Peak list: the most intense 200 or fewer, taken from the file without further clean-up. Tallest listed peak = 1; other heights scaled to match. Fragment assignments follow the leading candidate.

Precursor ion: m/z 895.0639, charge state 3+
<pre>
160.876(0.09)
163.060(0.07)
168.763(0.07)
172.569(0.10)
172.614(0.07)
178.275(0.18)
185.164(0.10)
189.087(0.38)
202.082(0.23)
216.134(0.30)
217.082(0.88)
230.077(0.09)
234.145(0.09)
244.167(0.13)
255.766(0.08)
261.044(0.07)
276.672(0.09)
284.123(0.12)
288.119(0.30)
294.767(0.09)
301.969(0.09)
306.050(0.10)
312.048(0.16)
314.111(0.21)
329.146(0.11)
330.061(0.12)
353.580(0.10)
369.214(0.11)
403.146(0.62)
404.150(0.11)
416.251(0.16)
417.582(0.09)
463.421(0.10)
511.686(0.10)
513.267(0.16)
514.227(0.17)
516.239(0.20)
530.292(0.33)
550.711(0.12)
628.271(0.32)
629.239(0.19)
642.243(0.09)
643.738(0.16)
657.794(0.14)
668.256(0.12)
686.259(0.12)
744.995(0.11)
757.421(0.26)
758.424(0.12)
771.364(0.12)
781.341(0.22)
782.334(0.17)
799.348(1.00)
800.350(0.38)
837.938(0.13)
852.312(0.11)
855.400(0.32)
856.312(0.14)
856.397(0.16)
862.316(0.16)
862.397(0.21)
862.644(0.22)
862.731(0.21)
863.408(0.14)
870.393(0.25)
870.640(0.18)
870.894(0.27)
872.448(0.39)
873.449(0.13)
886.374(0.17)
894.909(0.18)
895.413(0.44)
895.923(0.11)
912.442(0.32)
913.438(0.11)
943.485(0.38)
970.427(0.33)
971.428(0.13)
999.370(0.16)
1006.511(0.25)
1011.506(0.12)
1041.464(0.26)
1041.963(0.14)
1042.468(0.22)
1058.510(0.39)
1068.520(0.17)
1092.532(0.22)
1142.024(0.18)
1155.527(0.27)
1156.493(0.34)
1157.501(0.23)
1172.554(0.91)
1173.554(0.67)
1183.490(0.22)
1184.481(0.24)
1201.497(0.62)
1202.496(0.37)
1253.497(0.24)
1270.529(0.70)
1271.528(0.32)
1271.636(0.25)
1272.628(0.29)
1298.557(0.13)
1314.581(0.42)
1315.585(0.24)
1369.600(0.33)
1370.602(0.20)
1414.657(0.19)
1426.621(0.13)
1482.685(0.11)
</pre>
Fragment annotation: [(189.087, "a2"), (202.082, "SN internal"), (216.134, "y2-H3PO4"), (217.082, "b2"), (230.077, "ND internal"), (284.123, "ADP internal"), (288.119, "b3"), (314.111, "y2"), (329.146, "VND internal"), (403.146, "b4"), (404.150, "b4 M+1"), (416.251, "y4-H3PO4"), (514.227, "y4"), (530.292, "y5-H3PO4"), (628.271, "y5"), (629.239, "b6"), (668.256, "b7-H2O"), (686.259, "b7"), (757.421, "y7-H3PO4"), (758.424, "y7-H3PO4 M+1"), (781.341, "b8-H2O"), (782.334, "b8-H2O M+1"), (799.348, "b8"), (800.350, "b8 M+1"), (855.400, "y7"), (856.397, "y7 M+1"), (862.397, "p-H3PO4(3+)"), (862.731, "p-H3PO4(3+) M+1"), (872.448, "y8-H3PO4"), (873.449, "y8-H3PO4 M+1"), (886.374, "b9"), (943.485, "y9-H3PO4"), (970.427, "y8"), (971.428, "y8 M+1"), (1041.464, "y9"), (1042.468, "y9 M+1"), (1058.510, "y10-H3PO4"), (1156.493, "y10"), (1157.501, "y10 M+1"), (1172.554, "y11-H3PO4"), (1173.554, "y11-H3PO4 M+1"), (1183.490, "b12-H2O"), (1184.481, "b12-NH3"), (1201.497, "b12"), (1202.496, "b12 M+1"), (1253.497, "y11-NH3"), (1270.529, "y11"), (1271.528, "y11 M+1"), (1271.636, "y12-H3PO4"), (1272.628, "y12-H3PO4 M+1"), (1314.581, "b13"), (1315.585, "b13 M+1"), (1369.600, "y12"), (1370.602, "y12 M+1"), (1482.685, "y13")]
Potential peptides:
  SEADPEGLSNSNIVNDADNINSIS[Phospho]K (moderate, 80%)
  SEADPEGLSNSNIVNDADNINS[Phospho]ISK (very weak, 20%)
The peaks do not settle the modification site.

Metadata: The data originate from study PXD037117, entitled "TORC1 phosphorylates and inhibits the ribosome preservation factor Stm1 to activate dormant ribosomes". The study covers Saccharomyces cerevisiae and Homo sapiens. Sample details: extract: phosphopeptides (Fe(III)-IMAC enrichment). Mass spectrometer: Orbitrap Fusion Lumos.